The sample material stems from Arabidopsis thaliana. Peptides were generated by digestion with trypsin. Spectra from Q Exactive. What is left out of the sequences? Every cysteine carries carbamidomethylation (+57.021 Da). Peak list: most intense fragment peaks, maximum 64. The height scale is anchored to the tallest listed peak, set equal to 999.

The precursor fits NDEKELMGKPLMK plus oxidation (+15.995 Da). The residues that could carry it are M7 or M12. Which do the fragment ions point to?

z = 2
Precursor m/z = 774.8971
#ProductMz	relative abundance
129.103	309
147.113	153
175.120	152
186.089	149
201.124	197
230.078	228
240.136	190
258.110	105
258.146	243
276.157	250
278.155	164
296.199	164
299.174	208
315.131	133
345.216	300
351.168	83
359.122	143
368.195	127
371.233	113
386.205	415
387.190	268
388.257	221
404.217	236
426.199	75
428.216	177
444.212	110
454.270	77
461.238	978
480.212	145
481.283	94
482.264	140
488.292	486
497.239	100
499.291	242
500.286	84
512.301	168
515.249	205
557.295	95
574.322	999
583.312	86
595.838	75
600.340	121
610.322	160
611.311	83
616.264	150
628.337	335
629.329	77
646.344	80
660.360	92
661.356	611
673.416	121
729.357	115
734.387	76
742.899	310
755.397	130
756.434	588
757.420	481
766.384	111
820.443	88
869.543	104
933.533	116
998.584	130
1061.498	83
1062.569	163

Ion evidence (y2 at 278.155, y4 at 488.292 and y6 at 673.416) fits M7, not M12. With the modification at M7, the peptide reads NDEKELM(ox)GKPLMK.

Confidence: high
Fragment annotation:
488.29,y4
742.90,precursor-64^2
129.10,y1-18
230.08,b2
278.16,y2
1062.57,y9
147.11,y1
616.26,b5
359.12,b3
673.42,y6
933.53,y8
766.38,precursor-17^2
660.36,y11^2
820.44,y7
1061.50,b9
595.84,y10^2